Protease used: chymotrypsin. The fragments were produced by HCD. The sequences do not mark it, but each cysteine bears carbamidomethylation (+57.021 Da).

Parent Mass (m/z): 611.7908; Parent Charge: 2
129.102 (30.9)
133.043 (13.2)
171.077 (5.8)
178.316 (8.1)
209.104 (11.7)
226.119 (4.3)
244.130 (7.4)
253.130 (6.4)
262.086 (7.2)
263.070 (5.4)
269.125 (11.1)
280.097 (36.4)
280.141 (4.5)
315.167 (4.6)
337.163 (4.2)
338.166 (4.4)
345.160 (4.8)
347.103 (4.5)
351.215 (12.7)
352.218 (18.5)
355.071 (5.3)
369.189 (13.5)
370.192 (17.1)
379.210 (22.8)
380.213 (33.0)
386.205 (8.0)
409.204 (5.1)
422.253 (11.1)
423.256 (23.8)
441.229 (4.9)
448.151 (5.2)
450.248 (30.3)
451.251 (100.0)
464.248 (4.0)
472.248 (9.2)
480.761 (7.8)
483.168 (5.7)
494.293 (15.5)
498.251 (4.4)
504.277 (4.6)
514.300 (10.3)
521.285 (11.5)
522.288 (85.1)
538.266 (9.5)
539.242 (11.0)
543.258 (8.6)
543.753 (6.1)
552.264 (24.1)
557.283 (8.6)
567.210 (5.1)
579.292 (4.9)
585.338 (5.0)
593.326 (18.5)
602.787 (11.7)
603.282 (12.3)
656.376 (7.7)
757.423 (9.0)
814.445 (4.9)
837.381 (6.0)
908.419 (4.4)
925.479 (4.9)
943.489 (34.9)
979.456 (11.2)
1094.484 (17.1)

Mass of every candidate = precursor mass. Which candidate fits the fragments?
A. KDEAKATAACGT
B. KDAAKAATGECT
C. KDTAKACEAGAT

B
Per candidate, the matched b and y ions number 4 for A, 17 for B and 4 for C.

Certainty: near certain
Assigned peaks: 133.043 -> immonium C(cam), 226.119 -> b2-H2O, 244.130 -> b2, 262.086 -> y2-H2O, 280.097 -> y2, 315.167 -> b3, 347.103 -> int(GEC), 386.205 -> b4, 448.151 -> y4-H2O, 472.248 -> b10++, 514.300 -> b5, 543.258 -> b11-H2O++, 543.753 -> b11-NH3++, 552.264 -> b11++, 567.210 -> y5, 585.338 -> b6, 602.787 -> precursor-H2O++, 603.282 -> precursor-NH3++, 656.376 -> b7, 757.423 -> b8, 814.445 -> b9, 837.381 -> y8, 908.419 -> y9, 925.479 -> b10-H2O, 943.489 -> b10, 979.456 -> y10, 1094.484 -> y11